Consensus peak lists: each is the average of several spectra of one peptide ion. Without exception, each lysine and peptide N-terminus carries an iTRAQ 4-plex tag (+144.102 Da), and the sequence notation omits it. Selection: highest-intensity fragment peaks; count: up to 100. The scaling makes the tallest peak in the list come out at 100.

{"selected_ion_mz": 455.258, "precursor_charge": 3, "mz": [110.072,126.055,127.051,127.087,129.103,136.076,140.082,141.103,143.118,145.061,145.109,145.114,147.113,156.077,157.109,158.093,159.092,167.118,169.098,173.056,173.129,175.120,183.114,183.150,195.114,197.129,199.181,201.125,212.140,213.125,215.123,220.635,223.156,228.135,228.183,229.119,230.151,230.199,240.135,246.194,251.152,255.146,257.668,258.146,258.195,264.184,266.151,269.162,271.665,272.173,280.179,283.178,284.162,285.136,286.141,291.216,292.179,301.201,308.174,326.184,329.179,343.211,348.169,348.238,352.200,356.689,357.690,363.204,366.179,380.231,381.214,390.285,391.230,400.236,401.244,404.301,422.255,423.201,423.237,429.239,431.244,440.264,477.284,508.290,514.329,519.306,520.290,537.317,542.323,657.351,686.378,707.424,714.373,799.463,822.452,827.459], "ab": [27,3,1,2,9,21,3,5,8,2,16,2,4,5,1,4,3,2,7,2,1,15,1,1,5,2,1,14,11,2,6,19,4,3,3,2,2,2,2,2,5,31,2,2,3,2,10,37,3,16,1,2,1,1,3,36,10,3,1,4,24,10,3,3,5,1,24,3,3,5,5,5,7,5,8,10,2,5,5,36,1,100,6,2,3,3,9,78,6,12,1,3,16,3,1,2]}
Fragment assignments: 175.120: y1 +R | 272.173: y2 +P | 343.211: y3 +A | 440.264: y4 +P | 220.635: y4 2+ | 537.317: y5 +P | 269.162: y5 2+ | 707.424: y7 +GI | 822.452: y8 +D | 292.179: b1 +F | 429.239: b2 +H | 215.123: b2 2+ | 542.323: b3 +L | 271.665: b3 2+ | 657.351: b4 +D | 329.179: b4 2+ | 714.373: b5 +G | 357.690: b5 2+ | 827.459: b6 +I | 157.109: y1-H2O | 158.093: y1-NH3 | 255.146: y2-NH3 | 326.184: y3-NH3 | 422.255: y4-H2O | 423.237: y4-NH3 | 520.290: y5-NH3 | 264.184: a1 | 401.244: a2 | 514.329: a3 | 686.378: a5 | 799.463: a6 | 141.103: int PA-CO | 145.061: int DG-CO | 167.118: int PP-CO | 169.098: int PA | 173.056: int DG | 195.114: int PP | 201.125: int LD-CO | 223.156: int HL-CO | 229.119: int LD | 251.152: int HL | 266.151: int PPA | 286.141: int LDG | 363.204: int PPAP | 366.179: int HLD | 423.201: int HLDG | 110.072: immonium H | 145.109: cleaved tag
Candidate peptides:
1. FHLDGIPPAPR, probability 99%
Formula: C61[13C]3H98N17[15N]O15
Theoretical neutral mass: 1362.7530 Da
Explained intensity: 74%
Backbone bonds with an ion: 10 of 10
Stretches of unproven order: none

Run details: The biological material was derived from Plasmodium falciparum. MS/MS fragmentation: HCD.